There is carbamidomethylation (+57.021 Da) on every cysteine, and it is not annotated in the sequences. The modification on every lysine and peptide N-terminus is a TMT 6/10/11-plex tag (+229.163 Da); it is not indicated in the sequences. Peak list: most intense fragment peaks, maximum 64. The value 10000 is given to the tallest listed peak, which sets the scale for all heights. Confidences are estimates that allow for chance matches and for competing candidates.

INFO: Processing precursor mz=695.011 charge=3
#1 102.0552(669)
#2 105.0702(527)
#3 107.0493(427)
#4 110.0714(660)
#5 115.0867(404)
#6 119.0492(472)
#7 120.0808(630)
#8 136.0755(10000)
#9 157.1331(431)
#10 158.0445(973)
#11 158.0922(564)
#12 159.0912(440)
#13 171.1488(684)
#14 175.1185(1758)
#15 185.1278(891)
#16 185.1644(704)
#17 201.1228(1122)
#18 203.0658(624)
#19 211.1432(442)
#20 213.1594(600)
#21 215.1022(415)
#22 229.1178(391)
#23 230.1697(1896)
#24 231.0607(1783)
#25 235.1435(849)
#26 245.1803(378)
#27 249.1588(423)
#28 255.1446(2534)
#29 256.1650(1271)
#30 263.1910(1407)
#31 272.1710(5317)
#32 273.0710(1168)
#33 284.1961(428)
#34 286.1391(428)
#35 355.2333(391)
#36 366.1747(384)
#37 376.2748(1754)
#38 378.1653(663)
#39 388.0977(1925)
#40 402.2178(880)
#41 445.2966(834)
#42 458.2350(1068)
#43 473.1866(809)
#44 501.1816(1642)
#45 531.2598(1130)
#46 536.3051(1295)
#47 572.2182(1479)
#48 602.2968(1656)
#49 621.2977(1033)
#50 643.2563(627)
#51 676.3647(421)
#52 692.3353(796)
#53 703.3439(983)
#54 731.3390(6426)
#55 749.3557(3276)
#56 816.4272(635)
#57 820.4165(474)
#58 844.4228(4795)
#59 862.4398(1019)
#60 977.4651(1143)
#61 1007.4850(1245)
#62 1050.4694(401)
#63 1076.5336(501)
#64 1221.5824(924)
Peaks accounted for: 175.12 is y1, 272.17 is y2, 458.24 is y4, 621.30 is y5, 692.34 is y6, 749.36 is y7, 862.44 is y8, 977.47 is y9, 1076.53 is y10, 402.22 is b2, 531.26 is b3, 602.30 is b4, 731.34 is b5, 844.42 is b6, 1007.49 is b7, 1221.58 is b9, 158.09 is y1-17, 255.14 is y2-17, 366.17 is y7-18^2+, 703.34 is a5, 816.43 is a6, 201.12 is internal DI-28, 215.10 is internal VD, 229.12 is internal DI, 286.14 is internal DIG, 378.17 is internal YVD, 102.06 is imm. E, 136.08 is imm. Y, 230.17 is whole tag
Peptide call: GDEAELYVDIGAYGEPR, probability 99%
Modified residues: only the fixed ones; Elemental formula: C89[13C]4H140N21[15N]O32; Theoretical neutral mass: 2082.0109 Da; Taxon: Mus musculus; Observed mass: 2082.011 Da

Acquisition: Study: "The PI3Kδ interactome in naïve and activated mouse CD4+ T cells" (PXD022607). Sample origin: Mus musculus. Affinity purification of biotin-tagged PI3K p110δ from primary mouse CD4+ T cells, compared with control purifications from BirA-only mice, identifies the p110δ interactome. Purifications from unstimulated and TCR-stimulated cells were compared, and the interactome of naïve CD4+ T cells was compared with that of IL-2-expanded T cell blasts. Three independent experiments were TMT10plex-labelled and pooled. Recorded for this sample: material: CD4+ T cell blasts; extract: streptavidin affinity purification; mixed: p110δ-AviTag vs control pull-down, unstimulated vs TCR-stimulated. Digest: trypsin. Mass spectrometer Q Exactive Plus, fragmentation HCD.